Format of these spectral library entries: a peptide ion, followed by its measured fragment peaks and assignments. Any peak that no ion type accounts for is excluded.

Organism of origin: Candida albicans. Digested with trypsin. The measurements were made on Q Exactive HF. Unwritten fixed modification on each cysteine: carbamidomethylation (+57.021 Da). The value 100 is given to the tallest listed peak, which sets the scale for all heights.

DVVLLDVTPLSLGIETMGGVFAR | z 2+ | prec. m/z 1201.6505
187.11 6 a2
213.16 3 int VL
215.10 16 b2
246.16 4 y2
314.17 48 b3
342.20 8 int LLD
393.22 6 y3
427.25 34 b4
441.27 10 int VLLD
512.34 3 a5
540.34 13 b5
549.32 3 y5
606.34 6 y6
637.36 3 b6-H2O
655.37 15 b6
737.38 3 y7
754.44 9 b7
774.41 5 y15(2+)
837.48 5 b8-H2O
838.42 8 y8
855.48 14 b8
967.46 7 y9
1080.56 4 y10
1137.57 29 y11
1250.65 12 y12
1337.69 9 y13
1547.82 100 y15
1648.87 39 y16
1747.94 13 y17
1862.96 18 y18
1976.06 5 y19
1977.06 8 y19 isotope
Match probability: 99%

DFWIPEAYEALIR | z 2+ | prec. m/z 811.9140
120.08 4 imm(F)
136.08 3 imm(Y)
159.09 50 imm(W)
175.12 3 y1
227.10 3 int PE
235.11 6 a2
263.10 7 b2
298.14 2 int PEA
409.23 3 y7-H2O(2+)
431.17 2 b3-H2O
449.18 28 b3
472.32 2 y4
531.29 10 y9(2+)
562.27 3 b4
764.43 3 y6
835.46 7 y7
964.51 2 y8
1061.56 100 y9
1174.64 6 y10
Match probability: 99%

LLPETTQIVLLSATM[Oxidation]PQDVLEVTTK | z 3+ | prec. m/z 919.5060
129.10 7 y1-H2O
147.11 5 y1
199.18 20 a2
227.17 8 b2
349.21 15 y3
448.28 10 y4
557.25 10 int PETTQ
565.31 29 y10(2+)
577.32 5 y5
638.83 6 y11(2+)
670.34 17 int PETTQI
682.34 6 int PQDVLE
690.40 7 y6
783.42 5 b7
789.47 8 y7
896.51 5 b8
904.50 11 y8
995.58 21 b9
1032.55 6 y9
1108.66 10 b10
1129.61 100 y10
1276.64 12 y11
1377.69 12 y12
1535.76 9 y14
Match probability: 99%

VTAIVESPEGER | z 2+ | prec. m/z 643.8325
157.10 2 int SP-CO
157.13 9 int AI-CO
173.09 3 int TA
173.13 11 a2
175.12 3 y1
183.11 22 b2-H2O
185.09 3 int SP
185.13 6 int AI
185.16 3 int IV-CO
201.12 13 b2
213.16 3 int IV
229.12 3 int VE
254.15 50 b3-H2O
272.16 19 b3
284.20 2 int AIV
286.18 8 int TAI
316.15 2 int VES
357.25 19 a4
361.18 8 y3
367.23 3 b4-H2O
385.24 19 b4
442.71 2 y8-H2O(2+)
451.71 2 y8(2+)
456.32 2 a5
466.30 2 b5-H2O
484.31 3 b5
508.26 2 y9(2+)
570.25 1 y5-NH3
587.28 23 y5
674.31 39 y6
785.34 7 y7-H2O
803.35 69 y7
884.41 2 y8-H2O
902.42 100 y8
1015.50 23 y9
1086.54 30 y10
1187.59 4 y11
Match probability: 99%